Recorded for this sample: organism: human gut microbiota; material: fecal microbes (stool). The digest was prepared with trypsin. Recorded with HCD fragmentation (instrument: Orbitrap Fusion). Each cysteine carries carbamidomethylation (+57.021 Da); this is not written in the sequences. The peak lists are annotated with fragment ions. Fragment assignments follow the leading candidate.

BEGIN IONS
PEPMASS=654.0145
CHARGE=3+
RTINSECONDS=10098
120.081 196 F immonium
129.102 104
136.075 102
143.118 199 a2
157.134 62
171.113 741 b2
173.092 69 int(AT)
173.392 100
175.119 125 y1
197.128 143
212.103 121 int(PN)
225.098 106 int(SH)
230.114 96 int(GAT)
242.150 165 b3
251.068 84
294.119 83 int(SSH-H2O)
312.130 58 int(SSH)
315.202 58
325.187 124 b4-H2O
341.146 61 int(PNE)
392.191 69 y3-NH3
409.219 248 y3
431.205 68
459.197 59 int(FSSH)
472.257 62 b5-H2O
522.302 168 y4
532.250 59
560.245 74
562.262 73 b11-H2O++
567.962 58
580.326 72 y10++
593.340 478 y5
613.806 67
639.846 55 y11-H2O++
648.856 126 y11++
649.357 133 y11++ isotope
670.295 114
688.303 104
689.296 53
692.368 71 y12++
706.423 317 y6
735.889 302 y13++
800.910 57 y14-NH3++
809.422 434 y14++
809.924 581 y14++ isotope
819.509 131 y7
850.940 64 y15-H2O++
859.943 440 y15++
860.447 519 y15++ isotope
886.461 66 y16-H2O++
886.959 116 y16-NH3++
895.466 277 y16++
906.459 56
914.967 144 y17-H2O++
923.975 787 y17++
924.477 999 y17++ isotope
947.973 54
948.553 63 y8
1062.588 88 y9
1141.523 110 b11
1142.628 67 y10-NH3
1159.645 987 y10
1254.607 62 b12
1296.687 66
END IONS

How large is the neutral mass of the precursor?
1959.022 Da, found by subtracting 1.00728 from the m/z and multiplying the difference by 3.

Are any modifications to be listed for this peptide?
No, none.

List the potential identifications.
LGATFSSHPNELIALFSR
Estimated probability: 99%